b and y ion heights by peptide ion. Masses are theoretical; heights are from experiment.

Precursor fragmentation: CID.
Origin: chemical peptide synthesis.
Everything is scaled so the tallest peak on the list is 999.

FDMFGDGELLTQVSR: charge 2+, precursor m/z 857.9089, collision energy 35
262.151 , 85 y_2
263.103 , 27 b_2
361.219 , 152 y_3
394.143 , 106 b_3
408.751 , 2 y_7^2+
473.272 , 6 y_8^2+
489.278 , 303 y_4
541.212 , 69 b_4
559.296 , 9 y_10^2+
587.807 , 11 y_11^2+
590.326 , 999 y_5
598.233 , 48 b_5
661.341 , 151 y_12^2+
703.410 , 634 y_6
713.260 , 207 b_6
726.861 , 340 y_13^2+
770.281 , 50 b_7
784.375 , 23 y_14^2+
816.494 , 545 y_7
899.324 , 212 b_8
945.536 , 116 y_8
1002.558 , 490 y_9
1012.408 , 270 b_9
1117.585 , 219 y_10
1125.492 , 468 b_10
1174.606 , 704 y_11
1226.540 , 147 b_11
1321.675 , 232 y_12
1354.598 , 131 b_12
1452.715 , 20 y_13
1453.667 , 209 b_13
1540.699 , 67 b_14
1567.742 , 10 y_14

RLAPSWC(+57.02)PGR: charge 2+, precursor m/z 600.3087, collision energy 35
175.119 , 60 y_1
232.140 , 7 y_2
263.161 , 2 b_5^2+
270.192 , 77 b_2
329.193 , 218 y_3
338.155 , 9 y_5^2+
341.230 , 160 b_3
356.200 , 12 b_6^2+
430.198 , 118 y_7^2+
436.216 , 12 b_7^2+
438.282 , 20 b_4
465.716 , 24 y_8^2+
484.742 , 4 b_8^2+
489.224 , 99 y_4
513.253 , 19 b_9^2+
525.314 , 123 b_5
675.303 , 98 y_5
711.394 , 300 b_6
762.335 , 79 y_6
859.388 , 606 y_7
871.424 , 999 b_7
930.425 , 519 y_8
968.477 , 11 b_8
1025.499 , 332 b_9
1043.509 , 720 y_9

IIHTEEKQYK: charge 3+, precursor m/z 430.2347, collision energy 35
147.113 , 11 y_1
219.621 , 3 y_3^2+
227.175 , 57 b_2
233.145 , 2 b_4^2+
283.668 , 12 y_4^2+
297.666 , 2 b_5^2+
310.176 , 14 y_2
348.190 , 111 y_5^2+
362.187 , 5 b_6^2+
364.234 , 30 b_3
412.711 , 42 y_6^2+
426.235 , 1 b_7^2+
438.235 , 9 y_3
463.235 , 88 y_7^2+
465.282 , 8 b_4
490.264 , 8 b_8^2+
531.764 , 999 y_8^2+
566.330 , 16 y_4
571.796 , 27 b_9^2+
588.306 , 191 y_9^2+
594.325 , 52 b_5
695.372 , 7 y_5
723.367 , 8 b_6
824.415 , 10 y_6
851.462 , 2 b_7
925.463 , 13 y_7
979.521 , 1 b_8

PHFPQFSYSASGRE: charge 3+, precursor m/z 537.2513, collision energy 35
152.584 , 1 y_2^2+
181.095 , 2 y_3^2+
224.611 , 7 y_4^2+
235.119 , 108 b_2
240.124 , 3 b_4^2+
260.130 , 19 y_5^2+
304.153 , 164 b_5^2+
304.162 , 164 y_2
361.183 , 507 y_3
377.687 , 117 b_6^2+
382.187 , 46 b_3
385.177 , 189 y_7^2+
421.203 , 275 b_7^2+
448.215 , 947 y_4
479.240 , 15 b_4
502.735 , 500 b_8^2+
519.252 , 649 y_5
546.251 , 254 b_9^2+
566.257 , 4 y_10^2+
581.769 , 287 b_10^2+
606.284 , 999 y_6
607.299 , 435 b_5
614.783 , 92 y_11^2+
625.285 , 656 b_11^2+
653.796 , 11 b_12^2+
688.318 , 44 y_12^2+
731.847 , 205 b_13^2+
754.367 , 150 b_6
769.348 , 225 y_7
841.399 , 193 b_7
856.380 , 88 y_8
1003.448 , 23 y_9
1004.462 , 106 b_8
1091.495 , 9 b_9
1131.506 , 1 y_10
1162.532 , 2 b_10
1228.559 , 1 y_11

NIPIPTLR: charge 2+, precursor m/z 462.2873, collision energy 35
175.119 , 2 y_1
228.134 , 306 b_2
288.203 , 1 y_2
300.197 , 1 y_5^2+
325.187 , 3 b_3
348.724 , 326 y_6^2+
389.251 , 3 y_3
405.266 , 6 y_7^2+
438.271 , 16 b_4
486.303 , 29 y_4
535.324 , 2 b_5
599.388 , 3 y_5
636.372 , 1 b_6
696.440 , 999 y_6
749.456 , 1 b_7
809.524 , 1 y_7